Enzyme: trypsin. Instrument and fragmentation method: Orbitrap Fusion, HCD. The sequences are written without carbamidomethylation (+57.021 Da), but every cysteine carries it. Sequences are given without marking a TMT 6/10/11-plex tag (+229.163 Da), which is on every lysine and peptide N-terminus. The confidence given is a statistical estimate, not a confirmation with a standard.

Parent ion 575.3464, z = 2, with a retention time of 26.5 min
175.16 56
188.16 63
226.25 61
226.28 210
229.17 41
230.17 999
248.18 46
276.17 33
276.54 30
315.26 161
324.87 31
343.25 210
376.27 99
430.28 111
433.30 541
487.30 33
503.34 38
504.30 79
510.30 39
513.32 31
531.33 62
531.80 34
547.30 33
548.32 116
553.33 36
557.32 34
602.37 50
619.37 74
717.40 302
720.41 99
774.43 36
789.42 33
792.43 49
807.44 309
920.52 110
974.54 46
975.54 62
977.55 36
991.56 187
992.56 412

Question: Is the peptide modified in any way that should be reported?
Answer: No modification to report.

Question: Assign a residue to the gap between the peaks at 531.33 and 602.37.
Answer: A residue mass of 71.04, that of alanine (A), matches the observed gap of 71.04.

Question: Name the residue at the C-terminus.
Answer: That is lysine (K).

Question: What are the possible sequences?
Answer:
1) LSTADGK (very high)

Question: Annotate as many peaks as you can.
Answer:
376.27: y1
433.30: y2
548.32: y3
619.37: y4
720.41: y5
807.44: y6
343.25: b1
430.28: b2
531.33: b3
602.37: b4
717.40: b5
774.43: b6
789.42: y6-18
513.32: b3-18
315.26: a1
503.34: a3
230.17: cleaved tag